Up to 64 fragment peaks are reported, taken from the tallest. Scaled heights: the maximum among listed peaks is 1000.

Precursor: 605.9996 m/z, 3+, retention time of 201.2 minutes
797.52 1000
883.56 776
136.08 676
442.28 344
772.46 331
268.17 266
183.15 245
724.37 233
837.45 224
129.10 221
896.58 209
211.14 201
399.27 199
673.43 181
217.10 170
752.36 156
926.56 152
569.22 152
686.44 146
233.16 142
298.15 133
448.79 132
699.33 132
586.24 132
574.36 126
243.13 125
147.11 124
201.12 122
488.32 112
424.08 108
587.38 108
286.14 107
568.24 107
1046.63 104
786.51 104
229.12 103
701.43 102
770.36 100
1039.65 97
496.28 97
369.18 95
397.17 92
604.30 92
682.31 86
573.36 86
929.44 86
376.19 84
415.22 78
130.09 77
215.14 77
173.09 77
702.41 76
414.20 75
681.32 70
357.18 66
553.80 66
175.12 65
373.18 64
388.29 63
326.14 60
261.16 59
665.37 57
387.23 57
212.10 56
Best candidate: [Carbamidomethyl]-EGGLGDLAYPLVADLKK (prob. 65%)
Measured neutral mass: 1814.977 Da
Ions assigned: 147.11 -> y1, 388.29 -> y3, 574.36 -> y5, 673.43 -> y6, 786.51 -> y7, 883.56 -> y8, 442.28 -> y8 2+, 1046.63 -> y9, 414.20 -> b4, 586.24 -> b6, 699.33 -> b7, 770.36 -> b8, 129.10 -> y1-H2O, 130.09 -> y1-NH3, 568.24 -> b6-H2O, 681.32 -> b7-H2O, 752.36 -> b8-H2O, 286.14 -> int. LGD, 357.18 -> int. GDLA, 496.28 -> int. PLVAD, 136.08 -> imm(Y)

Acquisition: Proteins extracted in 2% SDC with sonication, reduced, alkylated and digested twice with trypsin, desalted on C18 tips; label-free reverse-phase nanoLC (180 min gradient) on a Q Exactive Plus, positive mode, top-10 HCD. Sample conditions: organism: Synechococcus; treatment: cyanophage infection. Enzymatic digestion was performed using trypsin. Fragmentation method: HCD.